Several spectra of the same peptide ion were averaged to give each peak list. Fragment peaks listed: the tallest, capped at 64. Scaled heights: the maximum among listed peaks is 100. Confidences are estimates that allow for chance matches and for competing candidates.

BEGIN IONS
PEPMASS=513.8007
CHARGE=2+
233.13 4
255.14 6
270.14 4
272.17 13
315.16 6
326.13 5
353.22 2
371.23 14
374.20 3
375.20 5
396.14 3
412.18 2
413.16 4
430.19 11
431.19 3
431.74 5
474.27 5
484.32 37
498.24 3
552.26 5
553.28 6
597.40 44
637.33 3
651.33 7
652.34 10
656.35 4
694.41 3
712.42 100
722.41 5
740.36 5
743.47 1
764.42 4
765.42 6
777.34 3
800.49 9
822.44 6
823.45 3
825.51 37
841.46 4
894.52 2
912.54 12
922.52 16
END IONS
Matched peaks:
272.17: y2 +PR
371.23: y3 +V
484.32: y4 +L
597.40: y5 +L
712.42: y6 +D
825.51: y7 +L
912.54: y8 +S
315.16: b3 +NSL
430.19: b4 +D
656.35: b6 +LL
255.14: y2-17
694.41: y6-18
894.52: y8-18
412.18: b4-18
413.16: b4-17
431.19: b4 isotope
Interpretation: NSLDLLVPR [0.99]
Elemental formula: C45H79N13O14
Bond coverage: 7 of 8

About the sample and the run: Organism of origin: Zea mays. MS2 fragmentation method: CID.